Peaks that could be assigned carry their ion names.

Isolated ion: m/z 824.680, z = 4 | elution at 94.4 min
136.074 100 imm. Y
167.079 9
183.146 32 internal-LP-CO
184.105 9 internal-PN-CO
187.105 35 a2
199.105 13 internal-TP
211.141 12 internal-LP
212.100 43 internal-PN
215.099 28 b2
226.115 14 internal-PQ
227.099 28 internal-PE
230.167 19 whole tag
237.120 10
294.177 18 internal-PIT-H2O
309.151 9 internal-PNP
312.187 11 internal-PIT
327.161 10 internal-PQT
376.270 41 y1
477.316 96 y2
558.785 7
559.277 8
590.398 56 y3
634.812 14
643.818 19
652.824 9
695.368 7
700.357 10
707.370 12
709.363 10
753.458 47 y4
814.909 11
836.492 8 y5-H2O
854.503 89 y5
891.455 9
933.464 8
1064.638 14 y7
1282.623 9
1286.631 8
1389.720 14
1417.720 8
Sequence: DVYPEPPSRTPAPSPQTSLPNPITYLTK[TMT6plex]
Conf.: probable
Molecular formula: C147[13C]4H236N35[15N]O46
Theoretical neutral mass: 3294.7339 Da
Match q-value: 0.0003
Protein: NADH dehydrogenase [ubiquinone] 1 beta subcomplex subunit 10 (Ndufb10, Q9DCS9)
Protein positions: 8-35
Protein's organism: Mus musculus
Neutral mass: 3294.691 Da
Residues the ladder does not order: D1-V2, Y3-N21, P22-I23

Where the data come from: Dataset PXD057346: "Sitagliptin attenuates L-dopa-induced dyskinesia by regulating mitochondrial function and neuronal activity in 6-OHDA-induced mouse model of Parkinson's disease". The sample is from Mus musculus. Recorded for this sample: run type: fraction series; material: striatum; mixed conditions: vehicle + L-dopa and sitagliptin + L-dopa; fraction: fraction 09. The digest was prepared with trypsin. For these measurements the instrument was Orbitrap Exploris 240 and fragmentation was done by HCD.